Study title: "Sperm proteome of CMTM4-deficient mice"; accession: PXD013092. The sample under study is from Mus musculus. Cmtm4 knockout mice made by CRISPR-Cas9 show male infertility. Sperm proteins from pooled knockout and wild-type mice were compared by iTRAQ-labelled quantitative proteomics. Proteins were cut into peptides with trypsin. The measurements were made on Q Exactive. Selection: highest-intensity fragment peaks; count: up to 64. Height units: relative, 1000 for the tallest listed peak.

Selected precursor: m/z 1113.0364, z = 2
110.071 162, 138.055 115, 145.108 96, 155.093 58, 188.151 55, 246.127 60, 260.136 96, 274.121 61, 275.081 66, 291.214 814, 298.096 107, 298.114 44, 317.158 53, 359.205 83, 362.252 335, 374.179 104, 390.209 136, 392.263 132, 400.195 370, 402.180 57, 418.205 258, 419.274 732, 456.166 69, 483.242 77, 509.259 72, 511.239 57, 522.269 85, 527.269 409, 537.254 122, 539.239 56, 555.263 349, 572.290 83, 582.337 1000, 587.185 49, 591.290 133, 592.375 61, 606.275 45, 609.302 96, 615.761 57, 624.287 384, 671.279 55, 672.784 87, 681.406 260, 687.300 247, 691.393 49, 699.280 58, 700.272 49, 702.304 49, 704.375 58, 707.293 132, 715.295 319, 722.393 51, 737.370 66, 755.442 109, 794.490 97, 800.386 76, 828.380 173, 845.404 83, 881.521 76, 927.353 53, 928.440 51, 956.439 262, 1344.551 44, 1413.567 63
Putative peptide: [iTRAQ4plex]-DGTHC[Carbamidomethyl]LQC[Carbamidomethyl]NNSLVYGAK[iTRAQ4plex]
Probability: 0.99
Precursor mass error: -1.2 ppm; Intensity explained: 75%; Bonds covered: 15 of 16; Protein match: Zona pellucida-binding protein 1 (Zpbp, Q62522); Organism: Mus musculus; Observed mass: 2224.058 Da
Peak labels: 110.071 -> imm. H, 145.108 -> whole tag, 246.127 -> int(C[Carbamidomethyl]L-CO), 260.136 -> b1, 274.121 -> int(C[Carbamidomethyl]L), 275.081 -> int(C[Carbamidomethyl]N), 291.214 -> y1, 298.096 -> int(HC[Carbamidomethyl]), 317.158 -> b2, 362.252 -> y2, 390.209 -> a3, 400.195 -> b3-H2O, 402.180 -> int(C[Carbamidomethyl]LQ), 418.205 -> b3, 419.274 -> y3, 456.166 -> int(GTHC[Carbamidomethyl]), 527.269 -> a4, 537.254 -> b4-H2O, 539.239 -> int(HC[Carbamidomethyl]LQ), 555.263 -> b4, 582.337 -> y4, 615.761 -> b9++, 672.784 -> b10++, 681.406 -> y5, 687.300 -> a5, 707.293 -> b11-H2O++, 715.295 -> b5, 794.490 -> y6, 800.386 -> a6, 828.380 -> b6, 881.521 -> y7, 928.440 -> a7, 956.439 -> b7, 1344.551 -> b10, 1413.567 -> b11-H2O